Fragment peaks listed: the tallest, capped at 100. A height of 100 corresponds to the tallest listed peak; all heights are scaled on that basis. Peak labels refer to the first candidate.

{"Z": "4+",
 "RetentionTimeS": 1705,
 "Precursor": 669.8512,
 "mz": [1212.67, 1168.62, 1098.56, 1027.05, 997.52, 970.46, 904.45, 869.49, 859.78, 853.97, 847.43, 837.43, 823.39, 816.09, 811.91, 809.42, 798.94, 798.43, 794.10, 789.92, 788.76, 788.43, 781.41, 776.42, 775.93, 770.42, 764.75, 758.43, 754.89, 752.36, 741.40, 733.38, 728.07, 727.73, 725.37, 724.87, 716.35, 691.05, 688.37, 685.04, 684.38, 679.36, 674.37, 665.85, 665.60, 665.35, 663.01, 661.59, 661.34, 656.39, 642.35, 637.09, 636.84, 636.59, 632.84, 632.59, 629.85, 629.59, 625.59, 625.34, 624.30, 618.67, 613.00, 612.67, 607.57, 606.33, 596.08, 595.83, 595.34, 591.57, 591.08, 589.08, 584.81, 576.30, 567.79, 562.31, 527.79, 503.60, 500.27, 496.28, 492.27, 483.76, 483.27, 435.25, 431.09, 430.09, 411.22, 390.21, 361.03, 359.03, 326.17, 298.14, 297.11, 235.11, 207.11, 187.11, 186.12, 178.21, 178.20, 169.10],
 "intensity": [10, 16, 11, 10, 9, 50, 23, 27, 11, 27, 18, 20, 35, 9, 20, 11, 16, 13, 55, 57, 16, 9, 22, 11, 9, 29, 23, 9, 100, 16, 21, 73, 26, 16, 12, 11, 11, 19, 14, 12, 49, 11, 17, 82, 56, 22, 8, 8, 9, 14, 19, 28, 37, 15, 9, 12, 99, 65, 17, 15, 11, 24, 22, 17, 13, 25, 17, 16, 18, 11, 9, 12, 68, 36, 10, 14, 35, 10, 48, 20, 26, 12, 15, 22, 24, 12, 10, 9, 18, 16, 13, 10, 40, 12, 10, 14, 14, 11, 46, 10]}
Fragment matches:
297.11  y2
624.30  y5
752.36  y6
823.39  y7
970.46  y8
1098.56  y9
606.33  y10 2+
754.89  y13 2+
503.60  y13 3+
811.91  y14 2+
847.43  y15 2+
904.45  y16 2+
859.78  y23 3+
684.38  b6
741.40  b7
869.49  b8
435.25  b8 2+
492.27  b9 2+
527.79  b10 2+
1168.62  b11
584.81  b11 2+
390.21  b11 3+
733.38  b14 2+
789.92  b15 2+
853.97  b16 2+
618.67  b17 3+
642.35  b18 3+
1027.05  b19 2+
685.04  b19 3+
727.73  b20 3+
770.42  b21 3+
794.10  b22 3+
483.27  b9-H2O 2+
483.76  b9-NH3 2+
576.30  b11-NH3 2+
724.87  b14-NH3 2+
781.41  b15-NH3 2+
186.12  a2
656.39  a6
665.35  prec-H2O 4+
665.60  prec-NH3 4+
169.10  internal PA
207.11  internal AY-CO
235.11  internal AY
298.14  internal PAE
411.22  internal PAEL
665.85  prec-NH3 4+ 13C
725.37  b14-NH3 2+ 13C
728.07  b20 3+ 13C
ID: VNNRSIGKNANPAELKFAQKQAYD
Match probability: 0.99
Competing matches: -
Chemical formula: C116H186N36O37 | Error: -0.8 ppm | Bonds covered: 16 of 23 | Observed mass: 2675.376 Da | Stretches of unproven order: N2-I6, P12-E14, Y23-D24

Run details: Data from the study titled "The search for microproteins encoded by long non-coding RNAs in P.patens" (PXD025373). Species of origin: Physcomitrium patens. Recorded for this sample: material: gametophore; extract: endogenous peptides. These peptides were analyzed without prior protease digestion. Fragmentation was carried out by HCD, with Q Exactive HF as the instrument.